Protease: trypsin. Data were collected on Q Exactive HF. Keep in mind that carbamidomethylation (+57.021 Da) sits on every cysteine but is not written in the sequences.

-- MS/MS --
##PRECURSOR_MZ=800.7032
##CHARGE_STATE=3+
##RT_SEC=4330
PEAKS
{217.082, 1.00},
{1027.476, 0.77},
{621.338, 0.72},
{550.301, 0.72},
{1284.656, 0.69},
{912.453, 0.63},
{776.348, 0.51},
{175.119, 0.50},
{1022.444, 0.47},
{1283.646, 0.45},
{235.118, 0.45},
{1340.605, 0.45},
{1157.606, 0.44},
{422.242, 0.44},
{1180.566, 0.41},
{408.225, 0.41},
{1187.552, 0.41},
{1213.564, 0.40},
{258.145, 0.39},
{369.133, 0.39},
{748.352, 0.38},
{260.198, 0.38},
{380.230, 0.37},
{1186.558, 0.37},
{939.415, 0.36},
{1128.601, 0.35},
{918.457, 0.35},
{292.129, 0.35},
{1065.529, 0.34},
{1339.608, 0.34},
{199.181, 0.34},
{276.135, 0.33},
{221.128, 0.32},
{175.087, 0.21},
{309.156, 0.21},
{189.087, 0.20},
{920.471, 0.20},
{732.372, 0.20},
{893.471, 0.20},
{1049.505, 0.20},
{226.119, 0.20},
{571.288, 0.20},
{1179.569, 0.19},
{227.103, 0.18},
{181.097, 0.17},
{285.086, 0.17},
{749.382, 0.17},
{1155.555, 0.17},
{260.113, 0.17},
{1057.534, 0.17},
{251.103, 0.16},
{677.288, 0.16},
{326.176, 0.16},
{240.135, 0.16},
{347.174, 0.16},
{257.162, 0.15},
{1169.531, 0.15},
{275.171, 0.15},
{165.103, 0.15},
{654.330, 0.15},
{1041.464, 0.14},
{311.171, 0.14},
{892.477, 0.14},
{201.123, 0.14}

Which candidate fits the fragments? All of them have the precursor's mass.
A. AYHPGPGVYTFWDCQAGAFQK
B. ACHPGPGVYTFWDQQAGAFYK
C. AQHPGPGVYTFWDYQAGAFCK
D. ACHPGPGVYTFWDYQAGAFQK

D: ACHPGPGVYTFWDYQAGAFQK. Ion types: b and y; matched: 6 for A, 8 for B, 1 for C and 14 for D.

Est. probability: 99%
Fragment ions: y2-H2O at 257.162, y2-NH3 at 258.145, y2 at 275.171, internal-GAF at 276.135, internal-PGPG at 309.156, y6(2+) at 311.171, internal-AFQ at 347.174, b3 at 369.133, internal-PGPGV at 408.225, y3 at 422.242, y5 at 550.301, internal-PGPGVY at 571.288, y6 at 621.338, b7 at 677.288, y7-NH3 at 732.372, a8 at 748.352, y7 at 749.382, b8 at 776.348, y8 at 912.453, b9 at 939.415, b10-H2O at 1022.444, y9 at 1027.476, b11-H2O at 1169.531, b11 at 1187.552, y10 at 1213.564